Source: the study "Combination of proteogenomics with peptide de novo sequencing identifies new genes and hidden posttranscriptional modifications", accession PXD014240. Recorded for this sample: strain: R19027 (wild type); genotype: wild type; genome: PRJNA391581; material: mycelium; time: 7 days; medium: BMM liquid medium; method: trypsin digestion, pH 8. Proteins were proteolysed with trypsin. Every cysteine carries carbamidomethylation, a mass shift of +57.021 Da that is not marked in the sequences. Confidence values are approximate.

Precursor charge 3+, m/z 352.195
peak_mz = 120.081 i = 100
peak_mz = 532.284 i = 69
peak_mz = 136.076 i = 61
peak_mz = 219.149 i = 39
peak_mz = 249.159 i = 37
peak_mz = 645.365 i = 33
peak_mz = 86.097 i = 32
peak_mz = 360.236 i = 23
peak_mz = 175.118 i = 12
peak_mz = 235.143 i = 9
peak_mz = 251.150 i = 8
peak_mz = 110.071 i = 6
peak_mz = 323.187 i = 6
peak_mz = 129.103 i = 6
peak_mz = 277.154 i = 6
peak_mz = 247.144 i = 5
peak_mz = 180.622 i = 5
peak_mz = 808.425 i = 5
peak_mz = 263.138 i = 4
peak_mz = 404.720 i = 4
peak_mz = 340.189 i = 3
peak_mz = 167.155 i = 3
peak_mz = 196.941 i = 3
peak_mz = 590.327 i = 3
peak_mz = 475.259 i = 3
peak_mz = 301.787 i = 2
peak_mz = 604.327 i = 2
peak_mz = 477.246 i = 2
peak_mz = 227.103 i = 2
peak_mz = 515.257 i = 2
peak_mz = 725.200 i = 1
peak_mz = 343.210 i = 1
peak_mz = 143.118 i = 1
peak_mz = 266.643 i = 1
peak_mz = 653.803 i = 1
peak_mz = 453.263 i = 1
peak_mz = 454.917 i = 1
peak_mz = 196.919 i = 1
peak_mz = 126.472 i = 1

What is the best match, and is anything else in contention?
FVYLGDGKR - 99%

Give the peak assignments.
120.081 = F immonium, 532.284 = y5, 136.076 = Y immonium, 219.149 = a2, 249.159 = internal YL-CO, 645.365 = y6, 86.097 = L/I immonium, 360.236 = y3, 175.118 = y1, 235.143 = internal VY-CO, 323.187 = y6 2+, 277.154 = internal YL, 247.144 = b2, 180.622 = y3 2+, 808.425 = y7, 263.138 = internal VY, 404.720 = y7 2+, 475.259 = y4, 515.257 = y5-NH3, 343.210 = y3-NH3, 266.643 = y5 2+

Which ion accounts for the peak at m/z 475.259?
m/z 475.259 = y4; the last 4 residues (DGKR), charge 1+.

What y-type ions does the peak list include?
y1, y3, y4, y5, y6 and y7.